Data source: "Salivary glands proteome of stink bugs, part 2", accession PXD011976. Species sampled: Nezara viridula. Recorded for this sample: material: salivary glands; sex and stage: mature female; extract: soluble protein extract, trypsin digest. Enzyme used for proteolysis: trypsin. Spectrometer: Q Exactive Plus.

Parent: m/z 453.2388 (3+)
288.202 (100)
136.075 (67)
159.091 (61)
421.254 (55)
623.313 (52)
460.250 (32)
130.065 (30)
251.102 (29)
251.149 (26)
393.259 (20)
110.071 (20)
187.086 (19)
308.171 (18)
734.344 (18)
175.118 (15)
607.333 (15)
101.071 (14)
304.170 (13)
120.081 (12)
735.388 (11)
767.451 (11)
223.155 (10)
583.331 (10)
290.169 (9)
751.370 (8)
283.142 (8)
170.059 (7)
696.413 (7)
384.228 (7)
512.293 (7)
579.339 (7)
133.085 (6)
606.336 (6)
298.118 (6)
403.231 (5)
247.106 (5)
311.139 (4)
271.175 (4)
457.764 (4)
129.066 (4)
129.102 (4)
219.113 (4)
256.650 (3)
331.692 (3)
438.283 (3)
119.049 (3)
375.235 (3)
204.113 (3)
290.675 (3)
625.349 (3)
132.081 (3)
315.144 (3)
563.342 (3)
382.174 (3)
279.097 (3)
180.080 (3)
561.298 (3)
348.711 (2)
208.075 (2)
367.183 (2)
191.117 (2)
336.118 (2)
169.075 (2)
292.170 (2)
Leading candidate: HLGIWQYGDIR
Est. probability: 0.99
Mods: none | Formula: C63H92N18O16 | Monoisotopic mass: 1356.6939 Da | Backbone bonds with an ion: 9 of 10 | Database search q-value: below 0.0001 | From protein: Staphylococcal nuclease domain-containing protein 1 (NEZAVI_LOCUS5186, A0A9P0EE14) | Neutral mass: 1356.695 Da
Marked peaks:
288.202 (100) <y2>
136.075 (67) <Imm-Y>
159.091 (61) <Imm-W>
421.254 (55) <b4>
623.313 (52) <y5>
460.250 (32) <y4>
130.065 (30) <unassigned>
251.102 (29) <unassigned>
251.149 (26) <b2>
393.259 (20) <a4>
110.071 (20) <Imm-H>
187.086 (19) <unassigned>
308.171 (18) <b3>
734.344 (18) <y6-NH3>
175.118 (15) <y1>
607.333 (15) <b5>
101.071 (14) <Imm-Q>
304.170 (13) <b5^2>
120.081 (12) <unassigned>
735.388 (11) <b6>
767.451 (11) <unassigned>
223.155 (10) <a2>
583.331 (10) <unassigned>
290.169 (9) <unassigned>
751.370 (8) <y6>
283.142 (8) <unassigned>
170.059 (7) <unassigned>
696.413 (7) <unassigned>
384.228 (7) <unassigned>
512.293 (7) <unassigned>
579.339 (7) <a5>
133.085 (6) <unassigned>
606.336 (6) <unassigned>
298.118 (6) <unassigned>
403.231 (5) <y3>
247.106 (5) <unassigned>
311.139 (4) <unassigned>
271.175 (4) <y2-NH3>
457.764 (4) <unassigned>
129.066 (4) <unassigned>
129.102 (4) <unassigned>
219.113 (4) <unassigned>
256.650 (3) <unassigned>
331.692 (3) <unassigned>
438.283 (3) <unassigned>
119.049 (3) <unassigned>
375.235 (3) <unassigned>
204.113 (3) <unassigned>
290.675 (3) <unassigned>
625.349 (3) <unassigned>
132.081 (3) <unassigned>
315.144 (3) <internal WQ>
563.342 (3) <unassigned>
382.174 (3) <unassigned>
279.097 (3) <unassigned>
180.080 (3) <unassigned>
561.298 (3) <unassigned>
348.711 (2) <unassigned>
208.075 (2) <unassigned>
367.183 (2) <y6-H2O^2>
191.117 (2) <unassigned>
336.118 (2) <internal YGD>
169.075 (2) <unassigned>
292.170 (2) <unassigned>